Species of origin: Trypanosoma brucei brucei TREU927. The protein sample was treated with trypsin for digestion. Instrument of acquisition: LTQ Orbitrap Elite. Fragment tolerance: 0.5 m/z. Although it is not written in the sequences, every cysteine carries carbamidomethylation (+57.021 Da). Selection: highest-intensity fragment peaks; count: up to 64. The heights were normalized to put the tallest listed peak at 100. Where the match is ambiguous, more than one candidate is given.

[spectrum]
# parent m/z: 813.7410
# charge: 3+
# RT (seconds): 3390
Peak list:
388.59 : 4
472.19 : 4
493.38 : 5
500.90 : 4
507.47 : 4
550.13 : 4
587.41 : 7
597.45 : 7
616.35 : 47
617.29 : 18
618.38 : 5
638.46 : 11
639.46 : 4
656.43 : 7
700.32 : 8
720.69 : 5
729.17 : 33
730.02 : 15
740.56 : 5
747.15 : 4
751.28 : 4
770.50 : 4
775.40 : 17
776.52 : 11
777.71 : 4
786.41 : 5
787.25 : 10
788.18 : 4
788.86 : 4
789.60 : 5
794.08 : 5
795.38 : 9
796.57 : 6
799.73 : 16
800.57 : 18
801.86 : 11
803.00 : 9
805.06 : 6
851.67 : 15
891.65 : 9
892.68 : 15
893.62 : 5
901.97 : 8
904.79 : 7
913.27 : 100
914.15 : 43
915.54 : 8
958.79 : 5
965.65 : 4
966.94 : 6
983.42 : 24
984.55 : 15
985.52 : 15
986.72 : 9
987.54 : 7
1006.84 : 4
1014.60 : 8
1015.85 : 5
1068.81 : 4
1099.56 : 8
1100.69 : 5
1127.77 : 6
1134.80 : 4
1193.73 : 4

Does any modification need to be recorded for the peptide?
No, nothing to report.

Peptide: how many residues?
21 residues.

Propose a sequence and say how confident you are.
TGRLPMPDDPLFNPIHMANFR
Conf.: confident

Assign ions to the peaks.
597.45: b11^2 | 638.46: y5 or b6-18 | 656.43: b6 | 729.17: y12^2 | 775.40: y6 | 786.41: y13^2 | 892.68: y15^2 or b16-18^2 | 966.94: b17^2 | 983.42: b9 | 984.55: b9+i | 985.52: y8 | 986.72: y8+i | 1099.56: y9 | 1100.69: y9+i | 1193.73: b11

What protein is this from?
Uncharacterized protein (Tb11.01.3860, Q382X7), residues 58 to 78.

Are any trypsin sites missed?
Yes: after R3 (1 in all).

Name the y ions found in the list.
y6, y8, y9, y12 and y13.

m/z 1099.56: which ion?
m/z 1099.56 corresponds to y9, i.e. the last 9 residues (NPIHMANFR), charge 1+.